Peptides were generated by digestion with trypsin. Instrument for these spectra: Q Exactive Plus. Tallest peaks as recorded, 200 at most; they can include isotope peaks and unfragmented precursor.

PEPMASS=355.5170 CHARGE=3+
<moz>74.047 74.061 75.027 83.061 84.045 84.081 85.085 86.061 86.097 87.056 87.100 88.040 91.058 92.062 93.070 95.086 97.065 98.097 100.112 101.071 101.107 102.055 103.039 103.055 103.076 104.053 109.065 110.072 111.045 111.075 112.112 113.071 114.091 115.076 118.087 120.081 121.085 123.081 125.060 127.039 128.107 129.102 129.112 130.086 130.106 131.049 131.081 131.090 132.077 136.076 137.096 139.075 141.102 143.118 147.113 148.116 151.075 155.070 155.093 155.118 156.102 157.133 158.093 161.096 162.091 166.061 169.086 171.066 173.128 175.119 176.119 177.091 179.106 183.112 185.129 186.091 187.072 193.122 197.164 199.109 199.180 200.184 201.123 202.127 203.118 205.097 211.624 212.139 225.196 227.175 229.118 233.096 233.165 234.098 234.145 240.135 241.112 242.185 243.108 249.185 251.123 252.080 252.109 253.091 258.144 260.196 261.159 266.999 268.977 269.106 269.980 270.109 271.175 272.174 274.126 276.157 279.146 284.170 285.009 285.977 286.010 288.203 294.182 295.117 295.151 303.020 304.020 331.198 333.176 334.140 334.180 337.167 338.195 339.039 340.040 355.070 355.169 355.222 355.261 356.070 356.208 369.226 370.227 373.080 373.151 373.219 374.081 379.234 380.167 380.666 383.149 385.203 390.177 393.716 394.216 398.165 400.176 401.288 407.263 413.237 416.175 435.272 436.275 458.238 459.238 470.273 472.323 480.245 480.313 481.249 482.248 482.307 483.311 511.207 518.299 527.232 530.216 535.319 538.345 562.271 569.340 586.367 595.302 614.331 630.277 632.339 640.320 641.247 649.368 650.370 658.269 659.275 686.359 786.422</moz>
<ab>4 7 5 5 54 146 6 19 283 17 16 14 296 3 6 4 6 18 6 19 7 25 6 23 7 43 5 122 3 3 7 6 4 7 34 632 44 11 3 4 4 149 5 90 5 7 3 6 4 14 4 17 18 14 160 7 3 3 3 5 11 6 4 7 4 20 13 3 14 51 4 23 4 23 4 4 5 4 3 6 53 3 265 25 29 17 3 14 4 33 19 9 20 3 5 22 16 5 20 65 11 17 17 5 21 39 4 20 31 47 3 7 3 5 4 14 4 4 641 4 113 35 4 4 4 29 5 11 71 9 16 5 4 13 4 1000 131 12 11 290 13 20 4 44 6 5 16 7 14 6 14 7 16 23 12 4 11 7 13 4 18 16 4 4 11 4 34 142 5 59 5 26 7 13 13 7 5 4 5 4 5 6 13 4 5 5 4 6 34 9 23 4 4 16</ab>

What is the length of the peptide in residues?
It has 8 residues.

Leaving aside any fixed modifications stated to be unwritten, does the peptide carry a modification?
No reportable modification.

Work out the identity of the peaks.
y1++ at 74.061 | imm Q-NH3 at 84.045 | imm K-NH3 at 84.081 | imm K-NH3 M+1 at 85.085 | imm L/I at 86.097 | imm N at 87.056 | imm L/I M+1 at 87.100 | imm Q at 101.071 | imm K at 101.107 | imm M at 104.053 | imm H at 110.072 | imm H M+1 at 111.075 | imm F at 120.081 | imm F M+1 at 121.085 | y1-H2O at 129.102 | y1-NH3 at 130.086 | y1-H2O M+1 at 130.106 | y1 at 147.113 | y1 M+1 at 148.116 | y2-H2O at 242.185 | a2 at 251.123 | y2 at 260.196 | HNQ internal at 380.167 | MHN internal at 383.149 | y6-NH3++ at 385.203 | NQF internal at 390.177 | y6++ at 393.716 | y6++ M+1 at 394.216 | b3-H2O at 398.165 | y3 at 407.263 | b3 at 416.175 | y7++ at 459.238 | MHNQ internal at 511.207 | y4-NH3 at 518.299 | HNQF internal at 527.232 | b4 at 530.216 | y4 at 535.319 | a5 at 630.277 | y5-NH3 at 632.339 | b5-NH3 at 641.247 | y5 at 649.368 | y5 M+1 at 650.370 | b5 at 658.269 | b5 M+1 at 659.275 | y6 at 786.422

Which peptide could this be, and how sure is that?
FMHNQFLK
Assignment confidence: 0.99

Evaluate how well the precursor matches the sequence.
Theory gives m/z 355.5164; the error is then +1.7 ppm.